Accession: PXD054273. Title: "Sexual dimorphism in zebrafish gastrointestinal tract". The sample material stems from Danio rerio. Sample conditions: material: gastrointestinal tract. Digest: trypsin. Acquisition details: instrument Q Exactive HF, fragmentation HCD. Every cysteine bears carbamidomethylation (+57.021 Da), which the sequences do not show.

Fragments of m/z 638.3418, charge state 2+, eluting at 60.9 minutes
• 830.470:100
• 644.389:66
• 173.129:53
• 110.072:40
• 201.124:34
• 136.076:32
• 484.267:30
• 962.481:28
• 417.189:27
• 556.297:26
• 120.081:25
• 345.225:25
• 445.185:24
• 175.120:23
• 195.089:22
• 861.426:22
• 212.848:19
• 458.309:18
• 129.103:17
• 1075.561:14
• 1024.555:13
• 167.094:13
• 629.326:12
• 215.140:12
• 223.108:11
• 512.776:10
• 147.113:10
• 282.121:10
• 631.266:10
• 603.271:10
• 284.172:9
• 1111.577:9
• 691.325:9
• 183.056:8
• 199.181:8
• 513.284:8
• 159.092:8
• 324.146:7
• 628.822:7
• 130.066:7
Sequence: SIITGIEMFHK
Estimated confidence: 99%
Mods: none; Molecular formula: C58H94N14O16S; Bonds covered: 6 of 10; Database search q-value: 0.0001; From protein: Elongation factor Tu (tufm, Q5BJ17); Position in protein: 296-306; Protein's organism: Danio rerio; Precursor neutral mass: 1274.669 Da; Residues the ladder does not order: S1-I2, G5-I6, E7-F9
Peak identities:
immonium H: 110.07
immonium F: 120.08
y1-H2O: 129.10
y1: 147.11
a2: 173.13
b2: 201.12
y2: 284.17
y5: 691.33
y7: 861.43
y8: 962.48
y9: 1075.56
Likely also present: YSGHWWIGLR [z=2] - y1 175.12, y3 345.23, b4 445.19, y4 458.31, b5 631.27, y5 644.39, y6 830.47, y8 1024.56, y9 1111.58